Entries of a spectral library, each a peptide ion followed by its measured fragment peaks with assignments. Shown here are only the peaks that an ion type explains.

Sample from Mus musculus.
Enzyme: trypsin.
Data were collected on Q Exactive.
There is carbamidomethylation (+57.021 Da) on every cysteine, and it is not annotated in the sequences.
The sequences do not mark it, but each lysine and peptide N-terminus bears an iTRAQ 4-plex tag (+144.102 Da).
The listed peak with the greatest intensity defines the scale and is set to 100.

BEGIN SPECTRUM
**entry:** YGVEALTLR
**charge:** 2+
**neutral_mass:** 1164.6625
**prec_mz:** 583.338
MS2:
> 136.076:43 Imm-Y
> 145.108:29 intact tag
> 175.119:46 y1
> 308.174:11 b1
> 436.267:19 a3
> 464.262:17 b3
> 573.372:33 y5
> 593.305:23 b4
> 664.343:33 b5
> 702.414:31 y6
> 777.425:12 b6
> 801.485:10 y7
> 858.504:100 y8
> 860.464:13 b7-H2O
END SPECTRUM
Assignment confidence: 99%

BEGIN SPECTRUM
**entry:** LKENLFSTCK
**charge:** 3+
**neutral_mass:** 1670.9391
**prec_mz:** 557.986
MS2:
> 120.081:19 Imm-F
> 133.043:5 Imm-C(cam)
> 145.108:15 intact tag
> 258.193:5 b1
> 291.215:39 y1
> 330.220:16 b3++
> 378.728:5 b4-NH3++
> 387.242:100 b4++
> 443.784:26 b5++
> 451.246:32 y2
> 516.291:4 internal KEN
> 552.293:21 y3
> 629.375:7 internal KENL
> 639.326:44 y4
> 659.434:4 b3
> 773.477:27 b4
> 786.395:18 y5
> 858.568:6 a5
> 886.562:9 b5
END SPECTRUM
Assignment confidence: 99%